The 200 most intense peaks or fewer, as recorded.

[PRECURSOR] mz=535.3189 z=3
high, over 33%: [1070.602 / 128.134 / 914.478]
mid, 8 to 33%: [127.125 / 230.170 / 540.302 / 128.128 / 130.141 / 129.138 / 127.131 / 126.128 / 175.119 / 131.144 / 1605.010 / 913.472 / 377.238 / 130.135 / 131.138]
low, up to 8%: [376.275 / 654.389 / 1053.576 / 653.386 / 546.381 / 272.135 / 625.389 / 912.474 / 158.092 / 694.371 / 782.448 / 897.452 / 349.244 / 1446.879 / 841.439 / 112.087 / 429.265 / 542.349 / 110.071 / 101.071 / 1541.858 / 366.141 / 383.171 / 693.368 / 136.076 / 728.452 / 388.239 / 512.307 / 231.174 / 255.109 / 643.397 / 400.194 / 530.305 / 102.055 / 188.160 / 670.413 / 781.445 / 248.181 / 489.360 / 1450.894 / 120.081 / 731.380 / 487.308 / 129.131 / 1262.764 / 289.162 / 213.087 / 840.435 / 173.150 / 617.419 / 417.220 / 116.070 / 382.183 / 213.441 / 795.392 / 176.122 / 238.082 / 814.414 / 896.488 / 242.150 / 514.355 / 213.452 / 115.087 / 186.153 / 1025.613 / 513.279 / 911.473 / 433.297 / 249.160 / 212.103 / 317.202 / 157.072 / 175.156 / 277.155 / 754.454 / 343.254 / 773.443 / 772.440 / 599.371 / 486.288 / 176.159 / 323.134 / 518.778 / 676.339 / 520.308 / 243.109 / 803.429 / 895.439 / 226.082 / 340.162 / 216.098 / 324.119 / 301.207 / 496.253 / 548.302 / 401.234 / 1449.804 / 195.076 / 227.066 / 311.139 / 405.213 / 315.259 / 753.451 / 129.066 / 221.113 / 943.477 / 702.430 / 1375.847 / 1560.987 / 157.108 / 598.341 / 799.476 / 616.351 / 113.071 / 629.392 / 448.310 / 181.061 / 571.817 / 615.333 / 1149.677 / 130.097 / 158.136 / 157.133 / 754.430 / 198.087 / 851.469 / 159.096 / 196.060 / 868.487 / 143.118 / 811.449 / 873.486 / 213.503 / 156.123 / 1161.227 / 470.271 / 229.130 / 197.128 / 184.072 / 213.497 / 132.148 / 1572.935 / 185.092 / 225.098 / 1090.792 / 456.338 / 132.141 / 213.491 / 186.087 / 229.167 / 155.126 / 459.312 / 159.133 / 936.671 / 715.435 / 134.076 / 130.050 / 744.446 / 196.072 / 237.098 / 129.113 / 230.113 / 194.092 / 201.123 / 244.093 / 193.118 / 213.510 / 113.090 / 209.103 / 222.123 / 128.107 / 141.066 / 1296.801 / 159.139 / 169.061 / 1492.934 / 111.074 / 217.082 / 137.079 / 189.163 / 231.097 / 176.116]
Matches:
1) [+229.1629]-AQLTETNAGIK[+229.1629] (confidence 90%)
Mods: a TMT 6/10/11-plex tag on the N-terminus and a TMT 6/10/11-plex tag on K11
Chemical formula: C64[13C]8H124N16[15N]2O22
Monoisotopic mass: 1602.9347 Da
Error: +0.1 ppm
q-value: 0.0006
Source protein: Phospholipid-transporting ATPase IF (ATP11B, Q9Y2G3)
Location: 1105-1115
Protein's organism: Homo sapiens
Precursor neutral mass: 1602.935 Da
Marked peaks:
376.275	y1+
489.360	y2+
546.381	y3+
617.419	y4+
301.207	b1+
429.265	b2+
542.349	b3+
643.397	b4+
772.440	b5+
873.486	b6+
625.389	b4-H2O+
754.430	b5-H2O+
514.355	a3+
744.446	a5+
101.071	Q immonium
102.055	E immonium
230.170	whole tag
126.128	tag reporter
127.125	tag reporter
127.131	tag reporter
128.128	tag reporter
128.134	tag reporter
129.131	tag reporter
129.138	tag reporter
130.135	tag reporter
130.141	tag reporter
131.138	tag reporter
131.144	tag reporter
132.141	tag reporter M+1
132.148	tag reporter M+1
231.174	whole tag M+1
773.443	b5+ M+1

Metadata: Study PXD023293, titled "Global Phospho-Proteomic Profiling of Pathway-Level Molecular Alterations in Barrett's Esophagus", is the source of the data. The biological source of the sample is Homo sapiens. Sample conditions: material: esophageal biopsy; multiplexed: Barrett's esophagus, paired adjacent normal and non-Barrett's control biopsies. Protein cleavage by trypsin. The instrument was Q Exactive HF-X. Fragments with a clear isotope pattern were recalculated as singly charged ions.